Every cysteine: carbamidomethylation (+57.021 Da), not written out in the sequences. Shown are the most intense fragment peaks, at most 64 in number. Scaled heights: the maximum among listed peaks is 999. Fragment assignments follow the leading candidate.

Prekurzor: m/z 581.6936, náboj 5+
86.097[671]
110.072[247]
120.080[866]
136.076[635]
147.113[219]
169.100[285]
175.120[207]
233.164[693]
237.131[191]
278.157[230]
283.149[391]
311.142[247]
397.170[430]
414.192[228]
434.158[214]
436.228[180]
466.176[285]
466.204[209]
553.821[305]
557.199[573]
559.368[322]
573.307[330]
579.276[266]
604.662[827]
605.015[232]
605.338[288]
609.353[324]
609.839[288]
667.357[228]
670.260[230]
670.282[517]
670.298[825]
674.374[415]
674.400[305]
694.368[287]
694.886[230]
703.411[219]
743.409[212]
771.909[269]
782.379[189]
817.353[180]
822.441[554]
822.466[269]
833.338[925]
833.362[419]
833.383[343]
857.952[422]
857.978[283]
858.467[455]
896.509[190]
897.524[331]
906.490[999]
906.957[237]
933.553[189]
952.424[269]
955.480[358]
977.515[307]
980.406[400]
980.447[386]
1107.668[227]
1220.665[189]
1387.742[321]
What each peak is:
147.113,y1
278.157,y2
667.357,y5
782.379,y6
743.409,y12(2+)
771.909,y13(2+)
822.441,y14(2+)
857.952,y15(2+)
906.490,y16(2+)
604.662,y16(3+)
237.131,b2
397.170,b3
557.199,b4
670.282,b5
833.338,b6
980.406,b7
952.424,a7
311.142,int. YF
434.158,int. CCL
86.097,imm. L/I
110.072,imm. H
120.080,imm. F
136.076,imm. Y
Peptide candidates: {"VHCCLYFIPATGHSLRPLDIEFMK": "confident"}
PTMs: only the fixed ones; Molecular formula: C132H202N34O34S3; Calculated mass: 2903.4285 Da; Mass error: +1.1 ppm; Backbone bonds with an ion: 15 of 23; From protein: Septin-9 (SEPTIN9, Q9UHD8); Position in protein: 408-431

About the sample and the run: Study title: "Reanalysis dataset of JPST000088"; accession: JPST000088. Species of origin: Homo sapiens. The proteins underwent trypsin digestion. Which instrument? TripleTOF 5600.